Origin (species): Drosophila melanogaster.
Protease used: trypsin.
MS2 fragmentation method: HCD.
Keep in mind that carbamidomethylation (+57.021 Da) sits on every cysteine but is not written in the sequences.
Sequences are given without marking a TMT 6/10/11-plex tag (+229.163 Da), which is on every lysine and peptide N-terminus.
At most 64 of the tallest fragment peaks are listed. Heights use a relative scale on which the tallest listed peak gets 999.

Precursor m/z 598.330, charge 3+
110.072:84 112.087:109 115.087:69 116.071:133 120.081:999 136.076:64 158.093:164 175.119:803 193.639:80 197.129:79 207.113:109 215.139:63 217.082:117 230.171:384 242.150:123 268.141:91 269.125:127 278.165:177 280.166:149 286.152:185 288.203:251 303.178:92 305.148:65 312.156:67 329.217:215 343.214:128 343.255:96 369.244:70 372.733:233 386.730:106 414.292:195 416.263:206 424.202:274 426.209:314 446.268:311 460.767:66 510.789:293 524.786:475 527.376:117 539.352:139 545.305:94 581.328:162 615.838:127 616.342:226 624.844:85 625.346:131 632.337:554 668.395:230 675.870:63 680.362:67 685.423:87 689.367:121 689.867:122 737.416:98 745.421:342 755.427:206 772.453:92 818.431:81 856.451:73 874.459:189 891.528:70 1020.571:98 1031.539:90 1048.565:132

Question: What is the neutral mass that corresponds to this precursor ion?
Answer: Evaluating 3 × (m/z − 1.00728) gives 1791.968 Da.

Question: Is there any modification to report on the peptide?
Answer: Negative.

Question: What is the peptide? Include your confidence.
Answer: RLGESFELSELQR
Estimated confidence: almost certain
Alternative assignments: nothing close

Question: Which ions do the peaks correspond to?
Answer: 112.087 is Imm-R-NH3, 120.081 is Imm-F, 158.093 is y1-NH3, 175.119 is y1, 193.639 is b1²⁺, 217.082 is int(ES), 230.171 is cleaved tag, 242.150 is int(LQ), 286.152 is y2-NH3, 303.178 is y2, 343.214 is b4²⁺, 386.730 is b5²⁺, 416.263 is y3, 524.786 is b7²⁺, 539.352 is b3-NH3, 545.305 is y4, 581.328 is b8²⁺, 615.838 is b9-H2O²⁺, 624.844 is b9²⁺, 632.337 is y5, 668.395 is b4-NH3, 680.362 is b10-H2O²⁺, 685.423 is b4, 689.367 is b10²⁺, 689.867 is b10²⁺+i, 745.421 is y6, 755.427 is b5-NH3, 772.453 is b5, 856.451 is y7-H2O, 874.459 is y7, 1020.571 is a7, 1031.539 is b7-NH3, 1048.565 is b7

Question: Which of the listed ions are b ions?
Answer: b1, b4, b5, b7, b8, b9 and b10.

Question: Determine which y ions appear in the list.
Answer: y1, y2, y3, y4, y5, y6 and y7.